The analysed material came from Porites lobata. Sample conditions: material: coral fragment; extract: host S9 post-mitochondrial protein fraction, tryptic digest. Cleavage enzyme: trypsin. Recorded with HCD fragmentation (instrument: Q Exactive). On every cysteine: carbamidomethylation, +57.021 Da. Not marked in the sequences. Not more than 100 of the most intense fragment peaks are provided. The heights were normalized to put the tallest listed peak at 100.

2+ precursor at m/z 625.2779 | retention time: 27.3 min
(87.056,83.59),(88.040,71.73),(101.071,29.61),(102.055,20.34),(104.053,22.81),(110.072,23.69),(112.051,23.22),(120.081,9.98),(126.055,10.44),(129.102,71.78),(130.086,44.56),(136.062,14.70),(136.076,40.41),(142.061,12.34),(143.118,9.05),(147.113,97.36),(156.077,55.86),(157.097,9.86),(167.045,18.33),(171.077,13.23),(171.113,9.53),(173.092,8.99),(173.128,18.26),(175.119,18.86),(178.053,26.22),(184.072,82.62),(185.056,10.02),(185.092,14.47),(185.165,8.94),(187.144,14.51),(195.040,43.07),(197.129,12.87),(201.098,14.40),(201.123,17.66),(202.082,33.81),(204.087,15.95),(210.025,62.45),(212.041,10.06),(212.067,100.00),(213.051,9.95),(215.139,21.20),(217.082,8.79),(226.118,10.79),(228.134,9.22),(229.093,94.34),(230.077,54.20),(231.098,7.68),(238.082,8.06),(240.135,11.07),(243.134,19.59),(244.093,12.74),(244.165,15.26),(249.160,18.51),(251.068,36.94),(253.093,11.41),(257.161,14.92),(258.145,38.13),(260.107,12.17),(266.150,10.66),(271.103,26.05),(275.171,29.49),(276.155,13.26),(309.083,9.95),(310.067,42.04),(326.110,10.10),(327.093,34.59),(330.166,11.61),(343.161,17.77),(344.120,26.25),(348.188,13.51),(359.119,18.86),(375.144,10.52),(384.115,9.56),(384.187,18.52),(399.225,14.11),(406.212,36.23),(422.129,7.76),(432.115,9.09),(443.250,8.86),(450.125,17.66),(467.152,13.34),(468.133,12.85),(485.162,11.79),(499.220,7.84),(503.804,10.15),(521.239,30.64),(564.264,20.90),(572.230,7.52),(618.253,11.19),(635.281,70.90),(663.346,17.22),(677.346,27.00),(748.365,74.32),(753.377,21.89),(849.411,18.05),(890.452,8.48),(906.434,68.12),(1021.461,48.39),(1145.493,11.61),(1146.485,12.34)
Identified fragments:
y1	147.113
y2	275.171
y3	406.212
y4	521.239
y5	635.281
y6	748.365
y7	849.411
y8	906.434
y9	1021.461
b2	229.093
b3	344.120
y1-H2O	129.102
y1-NH3	130.086
y2-H2O	257.161
y2-NH3	258.145
y5-NH3	618.253
b2-NH3	212.067
b3-H2O	326.110
b3-NH3	327.093
b4-NH3	384.115
b5-NH3	485.162
a1	87.056
a2	201.098
LND internal	343.161
imm. D	88.040
imm. Q	101.071
imm. M	104.053
Peptide call: NNDGTLNDMQK (99%)
Mods: none | Formula: C48H80N16O21S | Protein match: Alpha-actinin (PLOB_00047588, A0ABN8PTB9) | Protein positions: 298-308 | Protein's organism: Porites lobata | Observed mass: 1248.541 Da | Residues the ladder does not order: none